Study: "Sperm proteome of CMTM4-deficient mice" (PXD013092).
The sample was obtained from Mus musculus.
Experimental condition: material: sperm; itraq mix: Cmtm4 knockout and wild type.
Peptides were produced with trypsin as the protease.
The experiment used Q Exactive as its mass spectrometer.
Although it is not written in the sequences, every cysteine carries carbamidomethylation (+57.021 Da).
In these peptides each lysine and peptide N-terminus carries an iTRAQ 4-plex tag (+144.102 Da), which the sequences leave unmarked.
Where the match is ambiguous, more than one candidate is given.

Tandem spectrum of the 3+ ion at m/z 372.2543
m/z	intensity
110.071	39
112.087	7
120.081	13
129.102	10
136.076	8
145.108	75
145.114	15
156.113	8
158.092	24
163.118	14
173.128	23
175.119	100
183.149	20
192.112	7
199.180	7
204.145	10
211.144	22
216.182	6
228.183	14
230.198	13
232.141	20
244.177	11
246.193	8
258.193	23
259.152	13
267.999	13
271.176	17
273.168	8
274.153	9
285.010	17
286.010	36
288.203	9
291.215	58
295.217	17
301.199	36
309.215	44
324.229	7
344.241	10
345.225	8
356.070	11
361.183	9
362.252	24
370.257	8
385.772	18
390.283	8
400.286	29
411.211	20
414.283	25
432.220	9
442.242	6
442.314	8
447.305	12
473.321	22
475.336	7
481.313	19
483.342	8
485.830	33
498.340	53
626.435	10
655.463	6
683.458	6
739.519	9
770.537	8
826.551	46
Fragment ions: imm(R-NH3) 112.09 | whole tag 145.11 | y1-NH3 158.09 | y1 175.12 | a1 204.15 | b1 232.14 | y2-NH3 271.18 | y2 288.20 | b3(2+) 309.22 | PLL internal 324.23 | b2 345.23 | y5(2+) 385.77 | b5(2+) 414.28 | y6(2+) 442.31 | y4-NH3 481.31 | IKP internal 483.34 | y4 498.34 | y5 770.54
Candidate: SIKPLLR (probable, 95%)
PTMs: only the fixed ones; Elemental formula: C46[13C]6H95N13[15N]2O11; Calculated monoisotopic mass: 1113.7477 Da; Bonds covered: 5 of 6